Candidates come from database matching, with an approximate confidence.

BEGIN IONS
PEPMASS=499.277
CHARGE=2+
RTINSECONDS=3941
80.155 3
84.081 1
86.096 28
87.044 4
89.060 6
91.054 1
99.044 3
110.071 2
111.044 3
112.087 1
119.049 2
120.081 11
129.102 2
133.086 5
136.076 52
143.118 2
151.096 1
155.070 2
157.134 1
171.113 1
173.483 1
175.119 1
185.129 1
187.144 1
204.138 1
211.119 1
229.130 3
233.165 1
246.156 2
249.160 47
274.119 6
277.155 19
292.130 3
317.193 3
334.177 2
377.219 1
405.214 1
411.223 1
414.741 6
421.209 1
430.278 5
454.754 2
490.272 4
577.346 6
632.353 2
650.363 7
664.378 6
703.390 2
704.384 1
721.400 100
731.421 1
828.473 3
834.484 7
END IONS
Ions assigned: 721.40 -> y7, 136.08 -> immonium Y, 249.16 -> a2, 86.10 -> immonium L/I, 277.16 -> b2, 120.08 -> immonium F, 834.48 -> y8, 274.12 -> int GSF-H2O, 577.35 -> y5, 664.38 -> y6, 430.28 -> y4, 490.27 -> parent-H2O^2, 292.13 -> int GSF, 317.19 -> y3, 229.13 -> y2-NH3, 703.39 -> y7-H2O, 143.12 -> int IG-CO, 246.16 -> y2, 454.75 -> b8^2, 334.18 -> b3, 405.21 -> int IGSF, 171.11 -> int IG, 421.21 -> b4, 157.13 -> int LA-CO, 185.13 -> int LA, 112.09 -> immonium R-NH3
Peptide matches:
1) YIGSFLARA (0.99)
Molecular formula: C47H72N12O12
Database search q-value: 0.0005
Precursor neutral mass: 996.539 Da

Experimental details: Sample origin: Homo sapiens. Experimental condition: run type: fraction series; strain: SK-N-MC expressing HLA-A*02:01; material: cells; health: Ewing sarcoma; treatment: interferon gamma; dose: 100 IU/mL; time: 24 h; extract: HLA class I peptides (bb7.2 immunoprecipitation); fraction: 4. Enzyme field: none; sample not digested. The fragmentation method was HCD, and the measurements were made on Orbitrap Fusion.